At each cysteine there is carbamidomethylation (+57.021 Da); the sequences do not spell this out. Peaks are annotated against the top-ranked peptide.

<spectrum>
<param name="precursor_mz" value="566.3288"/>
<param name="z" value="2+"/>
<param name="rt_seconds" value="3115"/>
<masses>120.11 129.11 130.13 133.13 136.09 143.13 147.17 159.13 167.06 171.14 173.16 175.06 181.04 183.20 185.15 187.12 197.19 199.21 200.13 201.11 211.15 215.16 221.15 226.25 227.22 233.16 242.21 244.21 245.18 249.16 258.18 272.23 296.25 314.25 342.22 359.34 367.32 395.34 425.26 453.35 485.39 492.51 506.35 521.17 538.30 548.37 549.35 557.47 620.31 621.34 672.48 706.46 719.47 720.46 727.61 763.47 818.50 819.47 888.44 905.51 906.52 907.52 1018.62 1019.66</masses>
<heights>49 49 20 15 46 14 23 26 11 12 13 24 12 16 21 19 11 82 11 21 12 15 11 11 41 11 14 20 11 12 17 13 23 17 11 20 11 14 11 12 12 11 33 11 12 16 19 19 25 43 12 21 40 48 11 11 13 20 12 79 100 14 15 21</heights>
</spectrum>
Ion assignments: a2 at 199.21 | y8 at 905.51 | immonium F at 120.11 | b2 at 227.22 | y6 at 719.47 | y4 at 506.35 | y5 at 620.31 | y1 at 175.06 | b3-H2O at 296.25 | y3 at 359.34 | prec-H2O(2+) at 557.47 | b3 at 314.25 | y9 at 1018.62 | b4-H2O at 395.34 | y2 at 272.23 | y7 at 818.50 | y8(2+) at 453.35 | y3-NH3 at 342.22
Suggested sequence: ILSVVNFSPR (prob. 0.99)
Mods: none; Calculated mass: 1130.6448 Da; Intensity explained: 37%; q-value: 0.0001; From protein: ZP domain-containing protein (A0A913X4J0); Species: Exaiptasia diaphana; Observed mass: 1130.643 Da; Order taken from the database: none

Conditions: Sample species: Exaiptasia diaphana. The sample: material: host tissue fraction (symbionts removed). The protease here was trypsin. MS2 spectra: HCD, acquired on Orbitrap Fusion Lumos. Fragment tolerance: 0.5 m/z.